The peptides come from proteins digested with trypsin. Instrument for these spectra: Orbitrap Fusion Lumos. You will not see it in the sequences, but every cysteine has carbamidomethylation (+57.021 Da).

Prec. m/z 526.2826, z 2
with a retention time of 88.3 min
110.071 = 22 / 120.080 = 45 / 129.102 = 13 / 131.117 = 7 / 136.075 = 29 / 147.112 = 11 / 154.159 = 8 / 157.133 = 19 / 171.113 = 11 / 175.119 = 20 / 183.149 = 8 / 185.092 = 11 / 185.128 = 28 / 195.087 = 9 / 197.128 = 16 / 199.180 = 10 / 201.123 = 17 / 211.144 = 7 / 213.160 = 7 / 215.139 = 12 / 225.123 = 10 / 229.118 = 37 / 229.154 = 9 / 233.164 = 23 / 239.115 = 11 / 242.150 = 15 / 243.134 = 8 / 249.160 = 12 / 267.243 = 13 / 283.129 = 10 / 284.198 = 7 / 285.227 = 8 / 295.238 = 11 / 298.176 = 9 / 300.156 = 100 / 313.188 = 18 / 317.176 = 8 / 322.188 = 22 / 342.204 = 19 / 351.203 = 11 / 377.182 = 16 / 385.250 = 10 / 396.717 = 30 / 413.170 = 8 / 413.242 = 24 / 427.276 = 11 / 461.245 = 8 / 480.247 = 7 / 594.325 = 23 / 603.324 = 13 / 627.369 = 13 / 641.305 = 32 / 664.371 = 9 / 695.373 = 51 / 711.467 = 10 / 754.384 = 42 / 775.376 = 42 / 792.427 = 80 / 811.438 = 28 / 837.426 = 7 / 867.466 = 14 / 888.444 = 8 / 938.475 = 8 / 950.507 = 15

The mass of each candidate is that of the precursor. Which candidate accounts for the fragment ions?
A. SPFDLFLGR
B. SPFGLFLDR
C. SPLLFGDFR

C, peptide SPLLFGDFR. Compare the matched b and y ions: 3 for A, 3 for B and 7 for C.

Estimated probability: 0.98
Fragment ions:
immonium F: 120.080
y6: 754.384
y5: 641.305
y2: 322.188
y1: 175.119
y7: 867.466
b2: 185.092
b3: 298.176
Likely also present: LQFAIEFGK, 2+, precursor 526.79. Ions: y1 147.112, b2 242.150, y3 351.203, y4 480.247, y6 664.371, y7 811.438